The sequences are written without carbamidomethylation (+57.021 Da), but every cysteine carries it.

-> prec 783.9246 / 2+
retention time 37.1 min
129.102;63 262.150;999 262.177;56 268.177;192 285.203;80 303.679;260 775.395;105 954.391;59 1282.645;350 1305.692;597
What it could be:
- KRPFYNIVATDSR - 0.60
Precursor neutral mass: 1565.835 Da
Explained peaks: y2 = 262.150, b11 = 1305.692, y11 = 1282.645, b2-NH3 = 268.177, prec-NH3(2+) = 775.395, b2 = 285.203

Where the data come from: Derived from Burkholderia sp. H5.7(2011). Conditions of this sample: strain: SRS-46; genome: SAMN08567954; material: cells; treatment: untreated (no uranium); dose: 0 µM uranium; time: 1 day; medium: 4 M medium with 0.04% yeast extract. The proteins underwent trypsin digestion. Recorded on Q Exactive.